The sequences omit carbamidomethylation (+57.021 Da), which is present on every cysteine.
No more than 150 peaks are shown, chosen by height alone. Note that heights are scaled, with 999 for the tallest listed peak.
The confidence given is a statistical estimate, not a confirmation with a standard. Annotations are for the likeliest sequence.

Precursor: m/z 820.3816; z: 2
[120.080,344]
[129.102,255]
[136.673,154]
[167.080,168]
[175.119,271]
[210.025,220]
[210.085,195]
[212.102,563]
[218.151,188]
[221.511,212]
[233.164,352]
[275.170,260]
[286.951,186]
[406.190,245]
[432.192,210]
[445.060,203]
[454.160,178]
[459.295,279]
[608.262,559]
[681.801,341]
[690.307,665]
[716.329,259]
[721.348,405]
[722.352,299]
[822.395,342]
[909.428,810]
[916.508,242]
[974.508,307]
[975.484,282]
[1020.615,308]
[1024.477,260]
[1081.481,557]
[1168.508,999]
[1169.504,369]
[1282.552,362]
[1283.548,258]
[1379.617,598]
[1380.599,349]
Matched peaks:
y(11) 1168.508
y(8) 909.428
y(13)²⁺ 690.307
y(13) 1379.617
internal PN 212.102
y(5) 608.262
y(10) 1081.481
y(6) 721.348
y(11) 13C 1169.504
y(12) 1282.552
a(2) 233.164
imm. F 120.080
y(7) 822.395
y(6) 13C 722.352
y(1) 175.119
y(12) 13C 1283.548
y(3) 406.190
Proposed sequence: FLPNSGDSTLAMCAR - 0.99
Modifications: only the fixed ones
Formula: C68H110N20O23S2
Theoretical neutral mass: 1638.7494 Da
Explained intensity: 61%
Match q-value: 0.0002
Species: Homo sapiens
Precursor neutral mass: 1638.749 Da

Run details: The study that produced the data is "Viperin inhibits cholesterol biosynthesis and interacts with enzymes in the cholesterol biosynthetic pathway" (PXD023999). The sample was sourced from Homo sapiens. The study asks how the antiviral protein viperin affects cholesterol biosynthesis and which proteins it binds. FLAG-tagged viperin or empty vector was expressed in HEK293T cells, and anti-FLAG immunoprecipitates were analysed by label-free proteomics in triplicate to define the viperin interactome. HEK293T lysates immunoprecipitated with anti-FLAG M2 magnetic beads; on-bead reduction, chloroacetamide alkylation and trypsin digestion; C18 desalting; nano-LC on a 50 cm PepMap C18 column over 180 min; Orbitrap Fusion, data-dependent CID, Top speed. Sample conditions: strain: HEK293T; material: cells; genotype: 3x-FLAG-viperin overexpression; treatment: anti-FLAG pull-down; extract: anti-FLAG immunoprecipitation. Protease: trypsin. MS2 spectra: HCD, acquired on Orbitrap Fusion.